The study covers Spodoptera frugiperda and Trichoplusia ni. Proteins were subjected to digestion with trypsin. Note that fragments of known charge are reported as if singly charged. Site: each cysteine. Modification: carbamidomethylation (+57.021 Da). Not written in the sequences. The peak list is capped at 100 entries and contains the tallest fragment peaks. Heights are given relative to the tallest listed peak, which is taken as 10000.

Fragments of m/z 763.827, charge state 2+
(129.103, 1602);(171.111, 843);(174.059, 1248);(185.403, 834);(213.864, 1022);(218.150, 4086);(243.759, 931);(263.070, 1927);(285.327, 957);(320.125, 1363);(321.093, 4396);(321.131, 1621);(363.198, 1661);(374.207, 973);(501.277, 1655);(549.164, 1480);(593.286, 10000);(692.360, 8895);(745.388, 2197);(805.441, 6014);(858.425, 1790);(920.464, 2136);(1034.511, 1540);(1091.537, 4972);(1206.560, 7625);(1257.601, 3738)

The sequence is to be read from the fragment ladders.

The precursor's neutral mass is 1525.639 Da, given m/z 763.827 and charge 2+.

Reading from the C-terminal end, the y series starts at water plus a proton (19.018):
y? 363.198: +344.180 = an open gap
y? 593.286: +230.088 = tentatively E + T, order unknown
y? 692.360: +99.074 = V
y? 805.441: +113.081 = L/I
y? 920.464: +115.023 = D
y? 1034.511: +114.047 = N
y? 1091.537: +57.026 = G
y? 1206.560: +115.023 = D
Subtract the last y ion from the whole peptide (MH+): 320.09 = an open gap

The b ladder begins at 1.007 (a proton) and is read from the N-terminus:
b1 174.059: +173.052 = M with the terminal +42.01
b2 321.093: +147.034 = M(+15.99)

Combined: (ac)-MM(ox)DGNDLV[gap 230.088][gap 344.180]. These steps give only the mass of each gap. Read L as L or I.

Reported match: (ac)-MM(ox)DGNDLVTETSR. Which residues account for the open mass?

Gap 230.088 -> TE (230.090)
Gap 344.180 -> TSR (344.181)
Peptide mass: 1525.639 Da (calculated).

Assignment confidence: strong, 95%
Alternative assignments: (ac)-M(ox)MDGNDLVTETSR, very weak, 5%
What each peak is (first sequence): b(1) (174.059); int M(ox)D (263.070); b(2) (321.093); y(3) (363.198); y(5) (593.286); y(6) (692.360); y(7) (805.441); y(8) (920.464); y(9) (1034.511); y(10) (1091.537); y(11) (1206.560)